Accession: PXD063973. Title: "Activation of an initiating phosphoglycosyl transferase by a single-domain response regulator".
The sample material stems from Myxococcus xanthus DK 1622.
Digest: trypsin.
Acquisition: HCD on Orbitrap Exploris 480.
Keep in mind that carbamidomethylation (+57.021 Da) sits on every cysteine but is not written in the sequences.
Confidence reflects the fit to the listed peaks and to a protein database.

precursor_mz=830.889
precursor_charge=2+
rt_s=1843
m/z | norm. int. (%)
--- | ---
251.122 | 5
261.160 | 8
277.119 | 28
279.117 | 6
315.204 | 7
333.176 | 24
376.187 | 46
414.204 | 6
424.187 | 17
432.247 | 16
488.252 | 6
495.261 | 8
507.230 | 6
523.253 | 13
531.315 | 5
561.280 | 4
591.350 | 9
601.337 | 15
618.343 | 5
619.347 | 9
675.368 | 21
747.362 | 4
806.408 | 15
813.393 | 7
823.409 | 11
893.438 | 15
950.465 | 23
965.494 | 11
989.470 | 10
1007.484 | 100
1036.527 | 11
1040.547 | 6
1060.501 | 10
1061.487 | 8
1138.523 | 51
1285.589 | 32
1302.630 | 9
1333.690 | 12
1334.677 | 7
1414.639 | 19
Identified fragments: y3 = 333.176 | y4 = 432.247 | y5 = 531.315 | y6 = 618.343 | y7 = 675.368 | y8 = 806.408 | y9 = 893.438 | y10 = 950.465 | y11 = 1007.484 | y12 = 1138.523 | y13 = 1285.589 | y14 = 1414.639 | b3 = 376.187 | b4 = 523.253 | y11-H2O = 989.470 | a4 = 495.261 | FM-CO internal = 251.122 | FE internal = 277.119 | FM internal = 279.117 | FEF internal = 424.187
Best candidate: VFEFMGGSMGSVVGEK
Conf.: secure
Calculated monoisotopic mass: 1659.7637 Da
Cleavages seen: 12 of 15
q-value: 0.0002
Protein match: Acetyl-coenzyme A carboxylase carboxyl transferase subunit beta (accD, Q1D8V2)
Organism: Myxococcus xanthus
Cleavage: one end was not made by the enzyme
Order not fixed by the main ion series: V1-F2, G14-K16